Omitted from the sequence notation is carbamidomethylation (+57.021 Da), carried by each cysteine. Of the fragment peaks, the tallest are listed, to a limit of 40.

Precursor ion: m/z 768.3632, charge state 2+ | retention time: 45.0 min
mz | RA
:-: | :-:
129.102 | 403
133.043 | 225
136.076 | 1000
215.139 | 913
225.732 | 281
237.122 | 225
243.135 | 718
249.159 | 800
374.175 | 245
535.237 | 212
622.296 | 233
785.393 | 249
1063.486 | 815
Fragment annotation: 622.30 y5, 1063.49 y9, 243.14 b2 +EI, 374.18 b3 +M, 129.10 y1-H2O, 215.14 a2, 133.04 immonium C(cam)
Suggested sequence: EIMVNQAQSCDLK 90%
Elemental formula: C62H106N18O23S2 | Calculated monoisotopic mass: 1534.7120 Da | Mass error: -0.1 ppm | Protein match: Small ribosomal subunit protein eS1 (A0A3Q7I881) | Organism: Solanum lycopersicum | Precursor neutral mass: 1534.712 Da

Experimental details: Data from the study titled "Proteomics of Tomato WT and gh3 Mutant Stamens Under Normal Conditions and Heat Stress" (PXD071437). Organism: Solanum lycopersicum. Sample details: strain: Micro-Tom; material: stamens from 10 mm floral buds. Protein digestion was performed with trypsin. The spectra were recorded on Q Exactive.